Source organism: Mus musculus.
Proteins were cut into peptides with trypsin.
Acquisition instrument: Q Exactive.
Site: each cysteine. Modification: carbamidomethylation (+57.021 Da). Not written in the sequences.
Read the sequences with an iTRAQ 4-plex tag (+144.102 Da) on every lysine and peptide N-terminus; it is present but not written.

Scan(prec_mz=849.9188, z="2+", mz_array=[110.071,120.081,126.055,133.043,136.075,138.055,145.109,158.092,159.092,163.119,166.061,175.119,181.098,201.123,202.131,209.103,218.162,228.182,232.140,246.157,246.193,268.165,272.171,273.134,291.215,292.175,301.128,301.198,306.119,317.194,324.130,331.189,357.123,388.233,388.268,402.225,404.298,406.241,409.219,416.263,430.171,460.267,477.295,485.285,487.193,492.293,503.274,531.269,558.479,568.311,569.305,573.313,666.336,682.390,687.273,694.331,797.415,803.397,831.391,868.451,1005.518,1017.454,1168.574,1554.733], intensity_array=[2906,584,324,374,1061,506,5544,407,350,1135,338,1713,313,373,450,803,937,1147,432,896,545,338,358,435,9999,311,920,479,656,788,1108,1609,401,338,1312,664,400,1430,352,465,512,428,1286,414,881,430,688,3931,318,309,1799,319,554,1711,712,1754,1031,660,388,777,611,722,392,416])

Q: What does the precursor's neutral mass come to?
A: The m/z less the proton mass (1.00728), all multiplied by 2, is 1697.823 Da.

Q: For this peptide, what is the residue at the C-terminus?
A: Lysine (K)

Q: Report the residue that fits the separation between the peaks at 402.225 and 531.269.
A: The gap equals 129.044 and corresponds to glutamate (E), which has a residue mass of 129.043.

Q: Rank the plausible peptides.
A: WAEYHADIYDK
Match probability: 0.99

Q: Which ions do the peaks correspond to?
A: y1 at 291.22; y2 at 406.24; y3 at 569.31; y4 at 682.39; y5 at 797.42; y6 at 868.45; y7 at 1005.52; y8 at 1168.57; b1 at 331.19; b2 at 402.23; b3 at 531.27; b4 at 694.33; b5 at 831.39; b7 at 1017.45; y2-H2O at 388.23; a3 at 503.27; a4 at 666.34; a5 at 803.40; int HA at 209.10; int YH-CO at 273.13; int YH at 301.13; int HAD at 324.13; int EYH at 430.17; int YHAD at 487.19; Imm-H at 110.07; Imm-Y at 136.08; Imm-W at 159.09; intact tag at 145.11

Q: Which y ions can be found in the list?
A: y1, y2, y3, y4, y5, y6, y7 and y8.

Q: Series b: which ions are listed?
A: b1, b2, b3, b4, b5 and b7.